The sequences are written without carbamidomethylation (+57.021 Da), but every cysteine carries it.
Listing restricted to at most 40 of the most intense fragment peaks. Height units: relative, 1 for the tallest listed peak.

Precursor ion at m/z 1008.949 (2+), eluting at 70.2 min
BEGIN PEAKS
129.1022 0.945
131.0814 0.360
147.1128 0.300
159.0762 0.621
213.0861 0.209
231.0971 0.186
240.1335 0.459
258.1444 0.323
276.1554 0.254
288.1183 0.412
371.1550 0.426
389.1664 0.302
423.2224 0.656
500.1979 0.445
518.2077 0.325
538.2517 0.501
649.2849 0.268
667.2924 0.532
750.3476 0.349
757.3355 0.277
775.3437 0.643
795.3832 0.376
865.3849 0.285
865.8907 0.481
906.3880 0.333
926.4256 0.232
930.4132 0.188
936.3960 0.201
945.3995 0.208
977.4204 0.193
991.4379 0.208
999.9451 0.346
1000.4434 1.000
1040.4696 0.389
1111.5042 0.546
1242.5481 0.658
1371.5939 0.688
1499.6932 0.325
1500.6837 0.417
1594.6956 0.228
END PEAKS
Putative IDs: {"SAETEKEMANMKEDFEK": "99%"}
Formula: C83H133N21O33S2
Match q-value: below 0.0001
From protein: Myosin-4 (Myh4, Q5SX39)
Species: Mus musculus
Neutral mass: 2015.883 Da
Order not shown by the fragments: S1-A2
Ion assignments:
| m/z | ion |
|---|---|
| 147.1128 | y1+ |
| 276.1554 | y2+ |
| 423.2224 | y3+ |
| 538.2517 | y4+ |
| 667.2924 | y5+ |
| 795.3832 | y6+ |
| 926.4256 | y7+ |
| 1040.4696 | y8+ |
| 1111.5042 | y9+ |
| 1242.5481 | y10+ |
| 1371.5939 | y11+ |
| 1499.6932 | y12+ |
| 750.3476 | y12++ |
| 865.3849 | y14++ |
| 159.0762 | b2+ |
| 288.1183 | b3+ |
| 389.1664 | b4+ |
| 518.2077 | b5+ |
| 775.3437 | b7+ |
| 906.3880 | b8+ |
| 977.4204 | b9+ |
| 129.1022 | y1-H2O+ |
| 258.1444 | y2-H2O+ |
| 649.2849 | y5-H2O+ |
| 371.1550 | b4-H2O+ |
| 500.1979 | b5-H2O+ |
| 757.3355 | b7-H2O+ |
| 131.0814 | a2+ |
| 999.9451 | parent-H2O++ |
| 1000.4434 | parent-NH3++ |
| 213.0861 | internal ET-H2O |
| 231.0971 | internal ET |
| 865.8907 | y14++ M+1 |
| 1500.6837 | y12+ M+1 |

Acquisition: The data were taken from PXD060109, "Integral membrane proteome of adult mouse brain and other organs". The sample is from Mus musculus. The peptides result from digestion with trypsin.